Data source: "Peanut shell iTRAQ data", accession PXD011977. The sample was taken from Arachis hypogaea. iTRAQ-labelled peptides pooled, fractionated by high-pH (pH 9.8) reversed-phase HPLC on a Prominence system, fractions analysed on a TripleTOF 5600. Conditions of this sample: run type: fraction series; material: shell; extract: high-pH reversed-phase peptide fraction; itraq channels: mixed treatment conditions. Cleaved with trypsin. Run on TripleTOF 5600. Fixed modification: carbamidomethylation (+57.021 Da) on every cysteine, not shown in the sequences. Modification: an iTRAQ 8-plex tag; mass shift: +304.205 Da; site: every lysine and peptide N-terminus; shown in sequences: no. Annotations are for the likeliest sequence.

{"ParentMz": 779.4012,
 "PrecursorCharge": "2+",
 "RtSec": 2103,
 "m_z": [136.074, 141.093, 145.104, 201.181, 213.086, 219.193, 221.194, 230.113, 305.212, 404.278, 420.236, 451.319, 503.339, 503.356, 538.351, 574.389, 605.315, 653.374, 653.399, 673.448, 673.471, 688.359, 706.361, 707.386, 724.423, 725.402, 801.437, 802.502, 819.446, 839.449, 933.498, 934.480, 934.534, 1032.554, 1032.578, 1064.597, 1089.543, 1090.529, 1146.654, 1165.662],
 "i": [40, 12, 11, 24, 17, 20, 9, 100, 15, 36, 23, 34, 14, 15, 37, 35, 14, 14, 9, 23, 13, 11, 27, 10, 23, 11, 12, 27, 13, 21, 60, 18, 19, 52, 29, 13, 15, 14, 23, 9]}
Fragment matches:
mz,ion
230.113,y2+
404.278,b1+
503.356,b2+
574.389,b3+
673.448,b4+
802.502,b5+
1064.597,b7+
1165.662,b8+
213.086,y2-NH3+
136.074,imm(Y)
305.212,whole tag
Best match: VVAVEFDTYPN
ID confidence: confident, 99%
PTMs: only the fixed ones
Calculated monoisotopic mass: 1556.8029 Da
Intensity explained: 36%
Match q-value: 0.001
Specificity: one end was not made by the enzyme
Order taken from the database: F6-D7, P10-N11